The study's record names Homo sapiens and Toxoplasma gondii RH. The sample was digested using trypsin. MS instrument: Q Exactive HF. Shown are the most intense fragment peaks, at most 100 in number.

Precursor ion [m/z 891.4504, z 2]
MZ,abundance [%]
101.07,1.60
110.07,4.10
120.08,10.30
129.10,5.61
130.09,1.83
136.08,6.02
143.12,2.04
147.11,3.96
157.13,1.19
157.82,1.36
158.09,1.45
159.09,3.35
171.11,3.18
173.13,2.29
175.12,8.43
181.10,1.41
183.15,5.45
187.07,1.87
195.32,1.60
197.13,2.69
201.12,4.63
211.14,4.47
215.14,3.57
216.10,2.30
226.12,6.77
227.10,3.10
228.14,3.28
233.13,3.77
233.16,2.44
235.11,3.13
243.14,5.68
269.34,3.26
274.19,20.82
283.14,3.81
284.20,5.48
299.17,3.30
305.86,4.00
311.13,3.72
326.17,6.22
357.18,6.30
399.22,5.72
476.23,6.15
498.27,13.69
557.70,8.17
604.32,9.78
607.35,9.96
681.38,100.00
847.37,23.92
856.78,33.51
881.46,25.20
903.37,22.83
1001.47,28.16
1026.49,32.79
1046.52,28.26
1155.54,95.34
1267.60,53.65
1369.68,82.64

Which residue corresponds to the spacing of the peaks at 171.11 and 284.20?
The gap amounts to 113.09; the matching residue is leucine or isoleucine (L/I) at residue mass 113.08.

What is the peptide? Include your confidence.
GLLETIEETDPFYVR (secure, 98%)

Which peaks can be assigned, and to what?
681.38 → y(5)
1155.54 → y(9)
1369.68 → y(11)
1026.49 → y(8)
274.19 → y(2)
120.08 → imm. F
175.12 → y(1)
136.08 → imm. Y
243.14 → internal LE
284.20 → b(3)
215.14 → internal TI
171.11 → b(2)
197.13 → internal TI-H2O
143.12 → a(2)
158.09 → y(1)-NH3